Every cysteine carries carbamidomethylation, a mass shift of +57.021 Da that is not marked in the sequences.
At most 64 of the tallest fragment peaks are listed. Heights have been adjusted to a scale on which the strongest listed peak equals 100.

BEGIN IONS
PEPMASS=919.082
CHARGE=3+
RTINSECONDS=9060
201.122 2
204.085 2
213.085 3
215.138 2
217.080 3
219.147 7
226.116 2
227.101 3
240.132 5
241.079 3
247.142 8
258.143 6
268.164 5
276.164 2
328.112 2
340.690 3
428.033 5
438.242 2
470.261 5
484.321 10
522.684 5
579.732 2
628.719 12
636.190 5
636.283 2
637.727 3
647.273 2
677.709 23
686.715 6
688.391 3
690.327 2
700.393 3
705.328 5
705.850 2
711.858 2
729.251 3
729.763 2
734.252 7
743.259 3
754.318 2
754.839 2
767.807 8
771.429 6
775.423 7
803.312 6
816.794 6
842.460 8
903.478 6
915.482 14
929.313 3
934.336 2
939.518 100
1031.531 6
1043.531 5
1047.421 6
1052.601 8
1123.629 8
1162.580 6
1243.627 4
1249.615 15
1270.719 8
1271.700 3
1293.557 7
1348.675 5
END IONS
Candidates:
- RRGS[+79.9663]S[+79.9663]GS[+79.9663]VDETLFALPAASEPVIR (confidence 0.80)
Ions assigned: 484.32 y4, 700.39 y6, 771.43 y7, 842.46 y8, 939.52 y9, 470.26 y9^2, 1052.60 y10, 1123.63 y11, 636.19 b10^2, 686.72 b11^2, 743.26 b12^2, 816.79 b13^2, 522.68 b9-H3PO4^2, 637.73 b11-H3PO4^2, 677.71 b11-H2O^2, 734.25 b12-H2O^2, 767.81 b13-H3PO4^2, 803.31 b14-H3PO4^2, 215.14 int TL, 217.08 int SE, 227.10 int EP, 240.13 int PAA

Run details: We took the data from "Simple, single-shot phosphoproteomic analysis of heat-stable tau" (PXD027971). The study's record names Macaca mulatta and Rattus norvegicus. The sample: material: dorsolateral prefrontal cortex; time: 28.6 years of age; age group: aged; extract: heat-stable fraction, TiO2 phosphopeptide enrichment. Protease: trypsin. The instrument in this experiment was Q Exactive.